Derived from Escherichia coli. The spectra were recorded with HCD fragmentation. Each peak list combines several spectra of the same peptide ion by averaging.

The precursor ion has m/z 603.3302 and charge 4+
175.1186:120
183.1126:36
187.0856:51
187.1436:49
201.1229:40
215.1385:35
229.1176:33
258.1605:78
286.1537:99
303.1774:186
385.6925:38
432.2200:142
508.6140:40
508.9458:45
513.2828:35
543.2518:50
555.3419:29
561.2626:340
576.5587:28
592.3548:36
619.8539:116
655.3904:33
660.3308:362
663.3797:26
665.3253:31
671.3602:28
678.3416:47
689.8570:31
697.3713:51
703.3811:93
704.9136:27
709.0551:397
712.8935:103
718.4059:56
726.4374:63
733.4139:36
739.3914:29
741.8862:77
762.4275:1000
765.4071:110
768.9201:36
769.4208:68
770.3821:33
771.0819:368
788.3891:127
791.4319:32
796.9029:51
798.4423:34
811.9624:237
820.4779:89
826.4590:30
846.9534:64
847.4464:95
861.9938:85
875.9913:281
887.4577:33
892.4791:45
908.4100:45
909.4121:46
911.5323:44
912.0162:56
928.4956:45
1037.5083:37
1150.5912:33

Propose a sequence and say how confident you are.
VWIRYPIVRPQDVQVEEQR [99%]

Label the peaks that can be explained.
175.1186 -> y1 | 201.1229 -> internal-VE-CO | 229.1176 -> internal-VE | 258.1605 -> a2 | 286.1537 -> b2 | 303.1774 -> y2 | 385.6925 -> y6-H2O++ | 432.2200 -> y3 | 543.2518 -> y4-H2O | 555.3419 -> b4 | 561.2626 -> y4 | 592.3548 -> b9++ | 660.3308 -> y5 | 671.3602 -> y16+++ | 703.3811 -> b17+++ | 704.9136 -> b11++ | 709.0551 -> y17+++ | 718.4059 -> b5 | 741.8862 -> y12++ | 762.4275 -> b12++ | 770.3821 -> y6-H2O | 771.0819 -> y18+++ | 788.3891 -> y6 | 811.9624 -> b13++ | 846.9534 -> y14++ | 847.4464 -> y14++ isotope | 875.9913 -> b14++ | 887.4577 -> y7